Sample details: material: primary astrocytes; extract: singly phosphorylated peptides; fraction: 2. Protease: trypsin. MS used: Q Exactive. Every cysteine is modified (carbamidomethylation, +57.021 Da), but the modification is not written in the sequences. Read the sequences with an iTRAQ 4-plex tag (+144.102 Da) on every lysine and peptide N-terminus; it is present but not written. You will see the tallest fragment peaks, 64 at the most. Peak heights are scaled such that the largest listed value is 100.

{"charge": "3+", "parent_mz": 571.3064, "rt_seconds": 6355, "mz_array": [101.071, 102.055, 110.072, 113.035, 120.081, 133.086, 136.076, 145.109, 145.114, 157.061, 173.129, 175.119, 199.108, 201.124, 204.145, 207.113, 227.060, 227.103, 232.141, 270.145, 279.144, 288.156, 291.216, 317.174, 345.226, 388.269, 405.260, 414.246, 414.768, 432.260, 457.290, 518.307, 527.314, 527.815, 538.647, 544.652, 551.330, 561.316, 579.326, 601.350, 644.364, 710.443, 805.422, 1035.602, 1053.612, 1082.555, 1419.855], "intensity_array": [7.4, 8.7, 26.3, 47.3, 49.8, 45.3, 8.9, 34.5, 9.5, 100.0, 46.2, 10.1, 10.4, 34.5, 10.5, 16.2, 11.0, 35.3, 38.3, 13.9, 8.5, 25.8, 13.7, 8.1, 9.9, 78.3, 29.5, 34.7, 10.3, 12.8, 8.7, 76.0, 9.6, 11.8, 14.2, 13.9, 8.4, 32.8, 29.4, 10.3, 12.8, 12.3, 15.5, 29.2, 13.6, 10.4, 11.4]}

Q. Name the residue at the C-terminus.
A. Lysine, K.

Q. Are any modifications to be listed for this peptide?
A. Yes, report phosphorylation on S10.

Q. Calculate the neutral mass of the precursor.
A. Mass (neutral) 1710.897 Da, computed as (m/z − 1.00728) × 3.

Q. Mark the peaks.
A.
102.06 → Imm-E
120.08 → Imm-F
145.11 → whole tag
173.13 → int. IS-CO
199.11 → int. PE-CO
201.12 → int. IS
204.15 → a_1
227.10 → int. PE
232.14 → b_1
291.22 → y_1
345.23 → b_2
388.27 → y_2
405.26 → y_6-H3PO4(2+)
414.25 → b_3-H2O
432.26 → b_3
457.29 → y_3-H3PO4
518.31 → y_8-H3PO4(2+)
538.65 → parent-H3PO4(3+)
551.33 → a_4
561.32 → b_4-H2O
579.33 → b_4
710.44 → y_5-H3PO4
805.42 → b_6
1035.60 → y_8-H3PO4

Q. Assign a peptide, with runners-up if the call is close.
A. SISFPEVPRS(ph)PK
Confidence: very high, 99%

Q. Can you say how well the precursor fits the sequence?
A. The calculated value is m/z 571.3056, and the resulting error is +1.4 ppm.